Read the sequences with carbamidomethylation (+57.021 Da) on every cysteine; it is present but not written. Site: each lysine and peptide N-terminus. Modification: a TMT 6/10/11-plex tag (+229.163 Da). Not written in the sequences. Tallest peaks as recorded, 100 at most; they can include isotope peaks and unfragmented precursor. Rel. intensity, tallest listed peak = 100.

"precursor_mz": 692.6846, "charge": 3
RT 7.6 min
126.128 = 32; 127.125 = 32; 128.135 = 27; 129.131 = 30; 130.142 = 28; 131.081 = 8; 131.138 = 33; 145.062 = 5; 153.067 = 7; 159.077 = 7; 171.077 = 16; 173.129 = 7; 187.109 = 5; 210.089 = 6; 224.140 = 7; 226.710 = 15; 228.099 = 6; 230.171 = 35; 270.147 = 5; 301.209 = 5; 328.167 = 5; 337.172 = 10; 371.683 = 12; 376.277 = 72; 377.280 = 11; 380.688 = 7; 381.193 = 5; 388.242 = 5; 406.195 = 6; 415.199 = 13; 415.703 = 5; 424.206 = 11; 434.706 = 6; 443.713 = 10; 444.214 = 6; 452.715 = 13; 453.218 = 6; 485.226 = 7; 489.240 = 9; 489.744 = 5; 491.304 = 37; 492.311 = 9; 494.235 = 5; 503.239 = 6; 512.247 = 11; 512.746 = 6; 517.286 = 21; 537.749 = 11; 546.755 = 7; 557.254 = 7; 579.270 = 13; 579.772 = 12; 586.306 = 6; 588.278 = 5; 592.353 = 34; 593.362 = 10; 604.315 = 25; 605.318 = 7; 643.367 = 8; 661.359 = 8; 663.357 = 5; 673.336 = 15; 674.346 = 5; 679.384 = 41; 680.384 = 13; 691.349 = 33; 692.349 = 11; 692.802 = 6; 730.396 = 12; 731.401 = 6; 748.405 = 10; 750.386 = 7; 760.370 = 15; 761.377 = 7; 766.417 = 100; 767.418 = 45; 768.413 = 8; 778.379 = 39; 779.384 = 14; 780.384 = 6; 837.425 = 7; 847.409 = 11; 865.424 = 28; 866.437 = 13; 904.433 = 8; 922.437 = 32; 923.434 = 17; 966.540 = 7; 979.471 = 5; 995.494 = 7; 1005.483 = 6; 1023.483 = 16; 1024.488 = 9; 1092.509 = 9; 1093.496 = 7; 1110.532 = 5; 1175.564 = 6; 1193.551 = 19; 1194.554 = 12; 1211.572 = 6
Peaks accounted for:
* 376.277 = y(1) +K
* 491.304 = y(2) +D
* 592.353 = y(3) +T
* 679.384 = y(4) +S
* 766.417 = y(5) +S
* 966.540 = y(7) +TV
* 301.209 = b(1) +A
* 388.242 = b(2) +S
* 517.286 = b(3) +E
* 604.315 = b(4) +S
* 778.379 = b(6) +SS
* 865.424 = b(7) +S
* 922.437 = b(8) +G
* 1023.483 = b(9) +T
* 1110.532 = b(10) +S
* 1211.572 = b(11) +T
* 748.405 = y(5)-H2O
* 586.306 = b(4)-H2O
* 673.336 = b(5)-H2O
* 760.370 = b(6)-H2O
* 847.409 = b(7)-H2O
* 904.433 = b(8)-H2O
* 1005.483 = b(9)-H2O
* 1092.509 = b(10)-H2O
* 1193.551 = b(11)-H2O
* 750.386 = a(6)
* 837.425 = a(7)
* 995.494 = a(9)
* 131.081 = int GT-CO
* 145.062 = int SG
* 159.077 = int GT
* 187.109 = int VS
* 230.171 = intact tag
* 126.128 = reporter ion
* 127.125 = reporter ion
* 128.135 = reporter ion
* 129.131 = reporter ion
* 130.142 = reporter ion
* 131.138 = reporter ion
* 377.280 = y(1)+i
* 492.311 = y(2)+i
* 593.362 = y(3)+i
* 605.318 = b(4)+i
* 674.346 = b(5)-H2O+i
* 680.384 = y(4)+i
* 761.377 = b(6)-H2O+i
* 767.418 = y(5)+i
* 768.413 = y(5)+2i
* 779.384 = b(6)+i
* 780.384 = b(6)+2i
* 866.437 = b(7)+i
* 923.434 = b(8)+i
* 1024.488 = b(9)+i
* 1093.496 = b(10)-H2O+i
* 1194.554 = b(11)-H2O+i
Interpretation: ASESSSSGTSTVSSTDK
ID confidence: 90%
Formula: C77[13C]8H144N20[15N]2O37
Theoretical neutral mass: 2075.0272 Da
Explained intensity: 72%
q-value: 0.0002
Order taken from the database: none

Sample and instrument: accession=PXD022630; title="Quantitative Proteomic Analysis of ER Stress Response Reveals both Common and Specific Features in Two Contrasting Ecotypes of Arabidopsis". The sample was taken from Arabidopsis thaliana. Conditions of this sample: material: whole seedlings. The protein sample was treated with trypsin for digestion. Mass spectrometer Q Exactive, fragmentation HCD.